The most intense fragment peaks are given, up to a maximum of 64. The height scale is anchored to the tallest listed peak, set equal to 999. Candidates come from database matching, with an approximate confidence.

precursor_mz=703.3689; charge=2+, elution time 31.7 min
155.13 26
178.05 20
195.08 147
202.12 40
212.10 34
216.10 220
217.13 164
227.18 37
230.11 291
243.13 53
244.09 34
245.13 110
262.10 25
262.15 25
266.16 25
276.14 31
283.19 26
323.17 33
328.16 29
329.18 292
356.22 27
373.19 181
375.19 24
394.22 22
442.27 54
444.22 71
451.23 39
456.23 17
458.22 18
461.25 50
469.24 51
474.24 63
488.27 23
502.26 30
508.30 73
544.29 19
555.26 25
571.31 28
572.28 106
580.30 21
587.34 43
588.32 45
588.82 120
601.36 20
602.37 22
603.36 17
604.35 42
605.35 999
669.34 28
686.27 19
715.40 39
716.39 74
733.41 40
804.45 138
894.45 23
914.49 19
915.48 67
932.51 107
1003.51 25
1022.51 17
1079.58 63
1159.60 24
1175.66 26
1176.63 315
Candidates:
* TQPFQAQPPQQK[Label:13C(6)15N(2)] (99%)
Formula: C56[13C]6H96N16[15N]2O19; Matched intensity: 68%; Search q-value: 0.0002; Protein match: Bromodomain adjacent to zinc finger domain protein 2A (BAZ2A, Q9UIF9); Species: Homo sapiens; Observed mass: 1404.723 Da; Stretches of unproven order: T1-Q2, P9-Q10
Identified fragments: y1 at 155.13; a2 at 202.12; b2-18 at 212.10; internal PF-28 at 217.13; b2 at 230.11; internal PF at 245.13; y2-17 at 266.16; internal FQ at 276.14; y2 at 283.19; internal QPP at 323.17; internal QAQ at 328.16; internal QPF at 373.19; y3-17 at 394.22; internal PFQA at 444.22; internal QPPQ at 451.23; b4-18 at 456.23; y4 at 508.30; internal PFQAQ at 572.28; y10-17(2+) at 580.30; y5-17 at 588.32; y10(2+) at 588.82; y5 at 605.35; internal PFQAQP at 669.34; y6-17 at 716.39; y6 at 733.41; y7 at 804.45; y8-17 at 915.48; y8 at 932.51; y9 at 1079.58; y10-17 at 1159.60; y10 at 1176.63

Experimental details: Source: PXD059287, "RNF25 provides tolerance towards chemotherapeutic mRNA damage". Sample origin: Homo sapiens. Sample details: strain: HAP1; material: cells; dose: 5 µM; time: 4 hours; extract: diGly (ubiquitin remnant) peptide enrichment. The protein sample was treated with trypsin for digestion. Spectra from Q Exactive Plus, fragmentation method HCD.